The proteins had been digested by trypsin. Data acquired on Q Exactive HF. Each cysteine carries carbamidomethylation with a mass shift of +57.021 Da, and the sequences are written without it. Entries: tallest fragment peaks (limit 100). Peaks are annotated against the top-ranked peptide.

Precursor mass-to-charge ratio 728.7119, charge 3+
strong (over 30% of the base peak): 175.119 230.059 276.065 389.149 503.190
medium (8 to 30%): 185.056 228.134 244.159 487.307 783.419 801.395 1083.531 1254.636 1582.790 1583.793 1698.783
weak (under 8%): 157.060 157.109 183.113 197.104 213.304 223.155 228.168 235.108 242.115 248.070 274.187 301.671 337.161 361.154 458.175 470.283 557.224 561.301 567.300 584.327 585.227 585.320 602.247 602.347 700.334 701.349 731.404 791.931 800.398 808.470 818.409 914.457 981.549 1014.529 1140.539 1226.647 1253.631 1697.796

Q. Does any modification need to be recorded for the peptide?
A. No modifications to list.

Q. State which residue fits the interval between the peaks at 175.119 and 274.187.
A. The gap equals 99.068 and corresponds to valine (V), which has a residue mass of 99.068.

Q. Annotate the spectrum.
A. {"175.119": "y1 +R", "274.187": "y2 +V", "487.307": "y4 +GR", "244.159": "y4^2", "301.671": "y5^2 +D", "818.409": "y7 +TD", "791.931": "y14^2", "276.065": "b2 +CD", "389.149": "b3 +L", "503.190": "b4 +N", "1083.531": "b9", "1140.539": "b10 +G", "1253.631": "b11 +I", "1582.790": "b14 +ITD", "1697.796": "b15 +D", "157.109": "y1-H2O", "470.283": "y4-NH3", "584.327": "y5-H2O", "700.334": "y6-NH3", "800.398": "y7-H2O", "801.395": "y7-NH3", "914.457": "y8-NH3", "783.419": "y14-NH3^2", "585.227": "b5-NH3", "248.070": "a2", "361.154": "a3", "228.134": "internal-LN", "1583.793": "b14 M+1"}

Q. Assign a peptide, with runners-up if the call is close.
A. CDLNVPLRDGIITDDGRVR
Certainty: very strong, 99%

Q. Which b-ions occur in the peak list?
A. b2, b3, b4, b9, b10, b11, b14 and b15.